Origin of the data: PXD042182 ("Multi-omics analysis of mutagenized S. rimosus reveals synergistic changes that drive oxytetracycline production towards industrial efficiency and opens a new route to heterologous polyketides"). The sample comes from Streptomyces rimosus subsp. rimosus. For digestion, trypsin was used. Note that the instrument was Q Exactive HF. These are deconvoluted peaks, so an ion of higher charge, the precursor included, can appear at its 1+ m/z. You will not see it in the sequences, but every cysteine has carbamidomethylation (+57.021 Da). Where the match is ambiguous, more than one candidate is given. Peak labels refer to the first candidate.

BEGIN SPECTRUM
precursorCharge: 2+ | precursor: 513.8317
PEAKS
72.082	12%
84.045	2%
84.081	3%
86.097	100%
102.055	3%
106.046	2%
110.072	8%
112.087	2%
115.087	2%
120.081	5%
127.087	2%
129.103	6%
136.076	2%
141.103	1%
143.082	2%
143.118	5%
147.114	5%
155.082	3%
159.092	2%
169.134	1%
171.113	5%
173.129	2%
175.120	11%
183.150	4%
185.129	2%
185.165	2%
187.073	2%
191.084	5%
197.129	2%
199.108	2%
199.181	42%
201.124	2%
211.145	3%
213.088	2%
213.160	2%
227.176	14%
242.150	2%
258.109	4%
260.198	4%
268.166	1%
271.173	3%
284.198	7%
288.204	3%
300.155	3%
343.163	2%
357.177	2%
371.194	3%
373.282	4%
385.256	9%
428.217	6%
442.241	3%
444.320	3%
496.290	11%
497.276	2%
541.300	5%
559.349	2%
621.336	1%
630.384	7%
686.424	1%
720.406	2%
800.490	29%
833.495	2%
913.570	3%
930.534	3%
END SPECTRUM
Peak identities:
y1+	147.114
y2+	260.198
y3+	373.282
y4+	444.320
y5+	559.349
y6+	630.384
y8+	800.490
y9+	913.570
b2+	227.176
b3+	284.198
y1-H2O+	129.103
y5-H2O++	271.173
a2+	199.181
internal LG-CO	143.118
internal LG	171.113
internal IA	185.129
internal AD	187.073
internal GIA	242.150
internal ADA	258.109
internal IAD	300.155
internal GIAD	357.177
internal IADA	371.194
K-NH3 immonium	84.081
L/I immonium	86.097
Call: LLGIADALLK
P(correct): 0.99
Modifications: none
Formula: C48H87N11O13
Calculated monoisotopic mass: 1025.6485 Da
Precursor mass error: +0.4 ppm
Share of listed intensity explained: 66%
Cleavages seen: 9 of 9
Protein's organism: Streptomyces rimosus
Observed mass: 1025.649 Da
Residues the ladder does not order: none